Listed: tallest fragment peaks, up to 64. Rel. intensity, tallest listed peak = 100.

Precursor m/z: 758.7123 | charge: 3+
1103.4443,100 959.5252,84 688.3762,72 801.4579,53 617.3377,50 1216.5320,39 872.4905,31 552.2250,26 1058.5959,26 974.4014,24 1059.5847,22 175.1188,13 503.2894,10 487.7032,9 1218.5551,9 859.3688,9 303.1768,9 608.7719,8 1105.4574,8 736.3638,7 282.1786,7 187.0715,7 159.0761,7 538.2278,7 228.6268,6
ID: DAMRQEQDEIVSALANSLQR
Probability correct: 99%
Other contenders: -
Formula: C92H156N30O35S
Precursor mass error: +3.5 ppm
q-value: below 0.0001
Protein match: Methyl-accepting chemotaxis protein (CCNA_01727, A0A0H3C7A0)
Residues: 147-166
Species: Caulobacter vibrioides
Order not shown by the fragments: D1-A2, M3-Q7, S17-L18
Matched peaks: b9 (1103.4443); y9 (959.5252); y6 (688.3762); y7 (801.4579); y5 (617.3377); b10 (1216.5320); y8 (872.4905); b9++ (552.2250); y10 (1058.5959); b8 (974.4014); y1 (175.1188); y4 (503.2894); b8++ (487.7032); b7 (859.3688); y2 (303.1768); b10++ (608.7719); b2 (187.0715); a2 (159.0761)

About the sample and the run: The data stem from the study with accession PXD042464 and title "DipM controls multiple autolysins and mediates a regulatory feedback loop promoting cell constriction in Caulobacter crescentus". Origin (species): Caulobacter vibrioides. The study maps protein interaction partners of the cell-division regulator DipM and its autolysin targets in Caulobacter crescentus by crosslinking co-immunoprecipitation and mass spectrometry. These runs belong to the SdpA-FLAG bait experiment, in which the FLAG-tagged lytic transglycosylase SdpA is compared with an untagged SdpA control strain. The sample: strain: NA1000 derivative; material: cells; extract: anti-FLAG co-immunoprecipitation after formaldehyde crosslinking. The digest was prepared with trypsin. The measurements used Q Exactive Plus as the mass spectrometer and HCD for fragmentation.